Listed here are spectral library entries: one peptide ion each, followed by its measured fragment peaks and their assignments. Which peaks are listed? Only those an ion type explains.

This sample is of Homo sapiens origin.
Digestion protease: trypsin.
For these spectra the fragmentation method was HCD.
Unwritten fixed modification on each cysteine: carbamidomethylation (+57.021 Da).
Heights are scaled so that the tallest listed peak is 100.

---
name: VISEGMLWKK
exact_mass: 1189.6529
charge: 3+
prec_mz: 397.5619
mzs: [129.103,130.087,147.114,159.093,185.166,213.161,274.104,275.209,391.887,437.237,461.293,489.761,574.374,762.437]
intensities: [9,3,4,2,100,24,3,1,1,2,2,5,3,9]
label: ["y1-H2O","y1-NH3","y1","immonium W","a2","b2","internal SEG","y2","precursor-NH3³⁺","y7-H2O²⁺","y3","y8²⁺","y4","y6"]
Confidence: 99%

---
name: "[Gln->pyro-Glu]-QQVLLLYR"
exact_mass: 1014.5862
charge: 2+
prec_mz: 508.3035
mzs: [136.077,158.093,175.120,185.166,199.182,212.104,213.161,223.072,227.176,240.099,249.162,277.157,311.173,321.158,326.245,338.184,339.168,424.259,434.244,451.269,452.255,499.298,547.332,564.354,677.438,776.507]
intensities: [4,2,23,7,5,6,4,2,2,49,2,1,32,9,2,41,93,12,4,91,38,2,2,100,67,28]
label: ["immonium Y","y1-NH3","y1","internal VL-CO","internal LL-CO","a2","internal VL","b2-NH3","internal LL","b2","internal LY-CO","internal LY","a3","b3-H2O","internal VLL","y2","b3","a4","b4-H2O","y3","b4","precursor-H2O²⁺","b5-H2O","y4","y5","y6"]
Confidence: 99%

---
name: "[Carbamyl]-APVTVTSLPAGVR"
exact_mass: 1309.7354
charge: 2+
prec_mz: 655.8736
mzs: [157.097,169.097,169.133,173.128,175.119,197.128,201.123,212.103,280.165,283.176,298.176,311.171,394.208,397.244,412.218,493.277,499.298,589.848,598.853,612.384,681.405,699.415,800.462,899.531,1000.578,1099.646]
intensities: [7,11,36,8,10,32,7,37,16,9,32,13,30,9,8,18,50,13,48,16,11,38,100,42,79,12]
label: ["internal GV","internal PA","internal PV-CO","internal VT-CO","y1","internal PV","internal VT","b2","internal PVT-H2O","a3","internal PVT","b3","b4-H2O","internal PVTV","b4","b5-H2O","y5","y12-H2O²⁺","y12²⁺","y6","y7-H2O","y7","y8","y9","y10","y11"]
Confidence: 99%

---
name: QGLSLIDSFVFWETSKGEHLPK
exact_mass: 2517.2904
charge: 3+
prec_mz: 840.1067
mzs: [120.081,129.103,147.113,158.093,159.092,168.077,169.061,173.129,183.113,186.088,201.124,226.155,244.166,281.161,282.145,299.172,332.124,350.135,357.250,368.193,369.176,386.204,449.203,481.281,482.262,494.310,656.339,680.374,709.386,729.873,779.407,808.466,834.101,852.945,895.503,896.461,943.488,953.971,996.549,1010.514,1042.560,1067.059,1110.572,1125.591,1129.069,1167.116,1189.625,1311.672,1458.741]
intensities: [16,15,9,6,13,14,7,13,8,28,11,18,100,7,30,42,9,10,14,17,37,8,11,8,14,11,8,19,10,14,12,7,46,7,12,24,9,55,22,55,12,16,30,24,17,7,10,24,25]
label: ["immonium F","y1-H2O","y1","a2","immonium W","b2-H2O","b2-NH3","internal LS-CO","internal LS-H2O","b2","internal LS","y2-H2O","y2","b3-H2O","b3-NH3","b3","internal DSF-H2O","internal DSF","y3","b4-H2O","b4-NH3","b4","internal DSFV","b5-H2O","b5-NH3","y4","y11²⁺","y6","b7-H2O","y12²⁺","y13²⁺","y7","precursor-H2O³⁺","y14²⁺","y8","y15²⁺","b9-H2O","y16²⁺","y9","y17²⁺","b10-H2O","y18²⁺","y19²⁺","y10","b20-H2O²⁺","y20²⁺","b11-H2O","y11","y12"]
Confidence: 99%

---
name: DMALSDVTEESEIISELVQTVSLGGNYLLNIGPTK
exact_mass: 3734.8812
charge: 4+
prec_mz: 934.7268
mzs: [129.103,130.086,136.076,147.113,173.129,183.113,199.072,201.124,217.082,219.080,228.134,243.134,247.075,248.161,256.129,312.154,318.112,330.165,341.219,345.213,360.142,384.226,402.235,429.237,431.195,443.252,515.319,518.228,612.338,629.362,633.257,732.321,742.446,833.371,855.531,1018.602,1091.458,1132.637,1189.659,1229.658,1246.680,1289.520,1307.530,1359.761,1446.797]
intensities: [7,6,10,11,10,6,9,11,15,70,11,5,90,7,6,10,90,17,5,46,5,8,100,6,17,5,25,8,11,48,7,15,56,5,35,11,6,6,13,6,39,7,5,5,14]
label: ["y1-H2O","y1-NH3","immonium Y","y1","internal LS-CO","internal LS-H2O","internal ES-H2O","internal LS","internal ES","a2","internal VQ","internal EI","b2","y2","internal GPT","internal VTE-H2O","b3","internal VTE","internal LVQ","y3","internal TEE","y4-H2O","y4","internal SELV","b4","internal SEII","y5","b5","y6-NH3","y6","b6","b7","y7","b8","y8","y9","b10","y10","y11","y12-NH3","y12","b12-H2O","b12","y13","y14"]
Confidence: 99%